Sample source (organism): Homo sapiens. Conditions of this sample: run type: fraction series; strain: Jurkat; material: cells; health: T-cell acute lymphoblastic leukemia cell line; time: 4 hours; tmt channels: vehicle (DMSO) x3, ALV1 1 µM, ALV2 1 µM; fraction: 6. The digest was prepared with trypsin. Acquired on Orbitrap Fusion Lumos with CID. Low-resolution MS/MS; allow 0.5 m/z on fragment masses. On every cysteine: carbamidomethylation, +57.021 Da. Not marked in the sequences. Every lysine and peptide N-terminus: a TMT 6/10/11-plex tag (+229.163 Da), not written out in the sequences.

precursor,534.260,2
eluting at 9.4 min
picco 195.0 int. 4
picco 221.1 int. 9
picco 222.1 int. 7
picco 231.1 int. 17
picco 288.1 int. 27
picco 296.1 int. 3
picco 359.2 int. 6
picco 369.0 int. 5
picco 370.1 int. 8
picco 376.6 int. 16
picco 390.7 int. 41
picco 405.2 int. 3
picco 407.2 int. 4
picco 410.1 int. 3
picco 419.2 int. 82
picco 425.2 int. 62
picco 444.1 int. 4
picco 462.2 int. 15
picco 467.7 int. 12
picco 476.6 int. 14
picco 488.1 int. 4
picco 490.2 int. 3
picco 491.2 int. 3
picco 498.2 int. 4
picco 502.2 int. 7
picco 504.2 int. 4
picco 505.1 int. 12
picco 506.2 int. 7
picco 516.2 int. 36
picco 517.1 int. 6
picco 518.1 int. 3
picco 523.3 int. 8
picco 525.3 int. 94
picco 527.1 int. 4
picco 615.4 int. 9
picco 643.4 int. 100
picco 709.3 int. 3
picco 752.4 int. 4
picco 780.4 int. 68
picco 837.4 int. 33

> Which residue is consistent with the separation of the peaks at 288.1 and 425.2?
Subtraction gives 137.1, which matches the residue mass of histidine (H) (137.1).

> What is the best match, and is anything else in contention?
  EFHHGPD - 99%

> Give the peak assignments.
ion	m/z
b3	643.4
prec-H2O++	525.3
b5++	419.2
b4	780.4
y4	425.2
b4++	390.7
b5	837.4
y3	288.1
y2	231.1
b6++	467.7
a3	615.4
b1	359.2
a4	752.4
y4-H2O	407.2
y6	709.3

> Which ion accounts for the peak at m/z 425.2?
The peak at m/z 425.2 is assigned to y4, which represents the last 4 residues (HGPD), charge 1+.

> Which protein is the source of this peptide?
Endoplasmic reticulum resident protein 44 (ERP44, Q9BS26), residues 359 to 365.

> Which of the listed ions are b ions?
b1, b3, b4, b5 and b6.